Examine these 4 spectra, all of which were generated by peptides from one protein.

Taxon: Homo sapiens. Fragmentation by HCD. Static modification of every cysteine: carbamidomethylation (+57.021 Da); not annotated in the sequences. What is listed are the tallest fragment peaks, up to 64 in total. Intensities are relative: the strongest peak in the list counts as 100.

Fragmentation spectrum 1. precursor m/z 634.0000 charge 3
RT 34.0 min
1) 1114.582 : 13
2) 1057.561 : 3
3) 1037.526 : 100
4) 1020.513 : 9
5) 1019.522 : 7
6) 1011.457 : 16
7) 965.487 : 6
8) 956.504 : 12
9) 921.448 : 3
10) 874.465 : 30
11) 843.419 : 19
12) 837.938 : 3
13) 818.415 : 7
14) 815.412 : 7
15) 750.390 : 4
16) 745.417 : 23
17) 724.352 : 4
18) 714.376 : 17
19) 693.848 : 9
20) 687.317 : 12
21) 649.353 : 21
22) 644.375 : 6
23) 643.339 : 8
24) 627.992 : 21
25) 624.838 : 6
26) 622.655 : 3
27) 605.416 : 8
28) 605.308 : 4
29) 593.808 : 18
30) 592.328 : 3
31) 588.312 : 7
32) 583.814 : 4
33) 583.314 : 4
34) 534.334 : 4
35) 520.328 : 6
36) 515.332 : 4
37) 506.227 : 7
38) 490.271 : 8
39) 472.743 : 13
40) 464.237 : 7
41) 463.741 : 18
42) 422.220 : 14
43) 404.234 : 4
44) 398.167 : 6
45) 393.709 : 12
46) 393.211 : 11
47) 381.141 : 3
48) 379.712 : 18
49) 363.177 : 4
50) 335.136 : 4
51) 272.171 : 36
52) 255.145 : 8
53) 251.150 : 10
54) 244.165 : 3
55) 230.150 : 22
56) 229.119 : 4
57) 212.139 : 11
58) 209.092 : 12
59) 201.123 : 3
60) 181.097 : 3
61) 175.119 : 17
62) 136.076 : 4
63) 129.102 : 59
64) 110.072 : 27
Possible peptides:
1. RHGQLGHGTLEAELEPR	99%
Assignments:
imm H	110.072
y1+	175.119
y2-NH3+	255.145
y2+	272.171
b7++	393.709
b8++	422.220
b9-H2O++	463.741
b9++	472.743
b5+	592.328
b11++	593.808
p-H2O+++	627.992
y5+	643.339
b6+	649.353
b13++	693.848
y6+	714.376
b14++	750.390
y8+	956.504
b10+	1057.561
y10+	1114.582

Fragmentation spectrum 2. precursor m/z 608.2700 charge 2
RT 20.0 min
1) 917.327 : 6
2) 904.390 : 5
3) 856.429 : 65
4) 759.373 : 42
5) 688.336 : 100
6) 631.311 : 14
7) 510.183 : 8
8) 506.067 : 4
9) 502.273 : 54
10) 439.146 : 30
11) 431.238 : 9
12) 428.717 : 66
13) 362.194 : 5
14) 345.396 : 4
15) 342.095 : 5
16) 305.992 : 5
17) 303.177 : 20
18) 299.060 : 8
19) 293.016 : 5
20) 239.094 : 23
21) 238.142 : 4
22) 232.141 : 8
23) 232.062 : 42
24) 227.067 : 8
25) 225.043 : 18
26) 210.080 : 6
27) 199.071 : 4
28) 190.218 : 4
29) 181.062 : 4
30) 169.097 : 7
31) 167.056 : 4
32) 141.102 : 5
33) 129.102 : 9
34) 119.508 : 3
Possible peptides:
1. EDDPAGEAQAGR	90%
Assignments:
PA-CO internal	141.102
PA internal	169.097
b2-H2O+	227.067
y2+	232.141
y3+	303.177
b3-H2O+	342.095
y9++	428.717
y4+	431.238
b4-H2O+	439.146
y5+	502.273
b5-H2O+	510.183
y6+	631.311
y7+	688.336
y8+	759.373
y9+	856.429

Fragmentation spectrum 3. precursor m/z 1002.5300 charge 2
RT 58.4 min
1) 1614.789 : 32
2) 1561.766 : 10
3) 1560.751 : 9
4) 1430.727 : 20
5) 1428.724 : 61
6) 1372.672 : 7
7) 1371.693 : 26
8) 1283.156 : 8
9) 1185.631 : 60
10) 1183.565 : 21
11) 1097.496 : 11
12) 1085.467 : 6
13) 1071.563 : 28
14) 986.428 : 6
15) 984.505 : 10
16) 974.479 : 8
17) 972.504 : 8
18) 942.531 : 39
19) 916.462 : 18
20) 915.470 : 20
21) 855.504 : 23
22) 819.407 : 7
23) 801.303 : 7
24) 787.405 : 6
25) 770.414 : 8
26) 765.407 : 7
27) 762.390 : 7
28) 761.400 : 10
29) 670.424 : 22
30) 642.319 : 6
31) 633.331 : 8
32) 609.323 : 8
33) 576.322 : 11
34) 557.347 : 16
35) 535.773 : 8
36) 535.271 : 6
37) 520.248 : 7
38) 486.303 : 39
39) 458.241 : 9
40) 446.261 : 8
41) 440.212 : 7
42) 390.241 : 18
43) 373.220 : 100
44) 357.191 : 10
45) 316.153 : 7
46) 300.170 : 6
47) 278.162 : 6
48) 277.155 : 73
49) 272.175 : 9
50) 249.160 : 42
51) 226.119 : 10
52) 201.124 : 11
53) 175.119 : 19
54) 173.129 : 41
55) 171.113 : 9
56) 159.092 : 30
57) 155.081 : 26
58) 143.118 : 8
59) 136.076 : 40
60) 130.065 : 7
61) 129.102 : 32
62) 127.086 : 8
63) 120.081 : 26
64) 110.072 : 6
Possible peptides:
1. IYIWGWNESGQLALPTR	90%
Assignments:
imm Y	136.076
imm W	159.092
y1+	175.119
a2+	249.160
IW-CO internal	272.175
b2+	277.155
IW internal	300.170
IWG internal	357.191
y3+	373.220
b3+	390.241
y4+	486.303
y5+	557.347
b4+	576.322
b5+	633.331
y6+	670.424
b6+	819.407
y8+	855.504
y9+	942.531
y10+	1071.563
y11+	1185.631
y12+	1371.693
y13+	1428.724
y14+	1614.789

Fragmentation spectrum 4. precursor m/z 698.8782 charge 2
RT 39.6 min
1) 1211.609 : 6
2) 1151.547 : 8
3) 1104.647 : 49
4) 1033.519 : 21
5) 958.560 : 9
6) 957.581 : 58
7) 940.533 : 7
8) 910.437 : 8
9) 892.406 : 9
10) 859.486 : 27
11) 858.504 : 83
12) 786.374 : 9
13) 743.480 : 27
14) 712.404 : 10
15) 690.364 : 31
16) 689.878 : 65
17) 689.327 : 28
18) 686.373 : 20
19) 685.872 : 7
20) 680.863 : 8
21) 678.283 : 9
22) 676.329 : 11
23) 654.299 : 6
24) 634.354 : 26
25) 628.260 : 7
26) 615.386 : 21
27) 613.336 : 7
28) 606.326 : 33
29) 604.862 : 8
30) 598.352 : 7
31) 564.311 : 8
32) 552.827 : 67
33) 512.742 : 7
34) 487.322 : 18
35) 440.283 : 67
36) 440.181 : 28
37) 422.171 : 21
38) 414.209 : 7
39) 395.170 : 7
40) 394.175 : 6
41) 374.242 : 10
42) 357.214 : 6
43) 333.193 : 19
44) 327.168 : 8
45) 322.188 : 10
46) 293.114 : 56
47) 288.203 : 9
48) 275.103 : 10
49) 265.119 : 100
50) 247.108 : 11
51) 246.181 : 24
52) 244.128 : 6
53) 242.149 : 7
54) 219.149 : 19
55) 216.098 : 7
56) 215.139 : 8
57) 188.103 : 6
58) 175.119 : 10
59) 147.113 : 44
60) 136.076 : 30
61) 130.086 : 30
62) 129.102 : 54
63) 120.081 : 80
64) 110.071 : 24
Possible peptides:
1. EYFVDKQLQVK	99%
Assignments:
imm F	120.081
y1-H2O+	129.102
y1-NH3+	130.086
imm Y	136.076
y1+	147.113
QL internal	242.149
DK internal	244.128
y2+	246.181
a2+	265.119
b2-H2O+	275.103
b2+	293.114
y3-NH3+	357.214
y3+	374.242
b3-H2O+	422.171
b3+	440.181
y4+	487.322
y9++	552.827
y5-NH3+	598.352
y5+	615.386
y10++	634.354
p-H2O++	689.878
p-NH3++	690.364
y6+	743.480
y7+	858.504
b7-H2O+	892.406
b7+	910.437
y8-NH3+	940.533
y8+	957.581
y9+	1104.647

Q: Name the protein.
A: RCC1 domain-containing protein 1 (RCCD1, A6NED2).

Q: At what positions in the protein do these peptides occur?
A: EDDPAGEAQAGR (122-133), RHGQLGHGTLEAELEPR (186-202), IYIWGWNESGQLALPTR (231-247), EYFVDKQLQVK (347-357).

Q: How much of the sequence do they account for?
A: Sequence coverage: 57/376 residues, 15%.